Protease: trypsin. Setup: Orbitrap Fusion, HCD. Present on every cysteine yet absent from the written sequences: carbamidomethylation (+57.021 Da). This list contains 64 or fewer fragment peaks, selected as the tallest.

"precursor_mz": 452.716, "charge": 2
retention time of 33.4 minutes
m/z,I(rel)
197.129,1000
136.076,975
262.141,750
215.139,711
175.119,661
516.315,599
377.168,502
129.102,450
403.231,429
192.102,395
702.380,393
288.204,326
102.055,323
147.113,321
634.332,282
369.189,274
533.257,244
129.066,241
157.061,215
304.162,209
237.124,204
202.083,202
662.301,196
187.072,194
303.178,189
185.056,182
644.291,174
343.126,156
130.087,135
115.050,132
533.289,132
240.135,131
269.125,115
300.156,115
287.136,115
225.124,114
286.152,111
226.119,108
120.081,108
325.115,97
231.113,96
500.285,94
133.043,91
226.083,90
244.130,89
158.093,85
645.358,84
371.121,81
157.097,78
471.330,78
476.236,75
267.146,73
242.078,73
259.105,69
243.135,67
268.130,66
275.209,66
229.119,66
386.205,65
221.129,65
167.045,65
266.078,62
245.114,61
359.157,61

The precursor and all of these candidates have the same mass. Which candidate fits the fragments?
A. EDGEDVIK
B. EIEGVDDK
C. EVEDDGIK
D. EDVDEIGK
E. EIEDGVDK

B = EIEGVDDK.

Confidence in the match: 99%
Assignments: 102.055 (a1), 129.102 (y1-H2O), 130.087 (y1-NH3), 147.113 (y1), 215.139 (a2), 225.124 (b2-H2O), 243.135 (b2), 244.130 (y2-H2O), 245.114 (y2-NH3), 262.141 (y2), 300.156 (internal-IEG), 359.157 (y3-H2O), 377.168 (y3), 476.236 (y4), 533.257 (y5), 644.291 (y6-H2O), 662.301 (y6)
Probably co-isolated: SNGELVER/2 at m/z 452.23, with 175.119 (y1), 202.083 (b2), 259.105 (b3), 304.162 (y2), 403.231 (y3), 516.315 (y4), 645.358 (y5), 702.380 (y6)